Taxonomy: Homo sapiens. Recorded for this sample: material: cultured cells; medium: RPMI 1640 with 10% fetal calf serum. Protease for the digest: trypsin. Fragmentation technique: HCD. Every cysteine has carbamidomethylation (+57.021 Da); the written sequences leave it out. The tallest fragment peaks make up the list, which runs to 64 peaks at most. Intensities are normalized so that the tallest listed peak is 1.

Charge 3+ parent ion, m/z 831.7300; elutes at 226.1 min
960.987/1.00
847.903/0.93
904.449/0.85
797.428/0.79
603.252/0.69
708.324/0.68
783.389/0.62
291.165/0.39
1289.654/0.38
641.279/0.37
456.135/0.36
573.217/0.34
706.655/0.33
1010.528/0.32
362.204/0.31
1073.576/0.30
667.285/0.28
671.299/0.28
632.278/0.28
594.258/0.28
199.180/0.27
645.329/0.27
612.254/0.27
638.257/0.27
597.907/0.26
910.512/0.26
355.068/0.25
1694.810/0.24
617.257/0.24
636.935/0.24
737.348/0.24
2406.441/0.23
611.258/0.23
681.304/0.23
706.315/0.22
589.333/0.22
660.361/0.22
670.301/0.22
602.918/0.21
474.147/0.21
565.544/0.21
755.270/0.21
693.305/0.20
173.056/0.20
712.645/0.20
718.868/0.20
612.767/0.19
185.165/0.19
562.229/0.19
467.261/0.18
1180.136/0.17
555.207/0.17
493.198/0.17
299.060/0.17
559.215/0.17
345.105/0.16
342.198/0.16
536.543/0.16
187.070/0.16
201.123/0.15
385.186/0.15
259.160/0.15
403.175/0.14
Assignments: [(173.06, "b2+"), (187.07, "GE internal"), (291.17, "y3+"), (345.11, "b4+"), (362.20, "y4+"), (456.14, "b5-H2O+"), (474.15, "b5+"), (555.21, "b6-H2O+"), (573.22, "b6+"), (589.33, "y6+"), (645.33, "y12++"), (660.36, "y7+"), (718.87, "y13++"), (783.39, "y14++"), (797.43, "y8+"), (847.90, "y15++"), (904.45, "y16++"), (910.51, "y9+"), (960.99, "y17++"), (1010.53, "y18++"), (1073.58, "y10+"), (1289.65, "y12+"), (1694.81, "y15+")]
Peptide matches:
  DGN(deam)GEVLLEEFSEYIHAQVASGK, probability 99%
PTMs: deamidation on N3
Molecular formula: C109H165N27O40
Calculated mass: 2492.1707 Da
Matched intensity: 48%
Cleavages seen: 16 of 22
Order not fixed by the main ion series: D1-G2, N3-G4, S12-E13, Q18-V19, S21-K23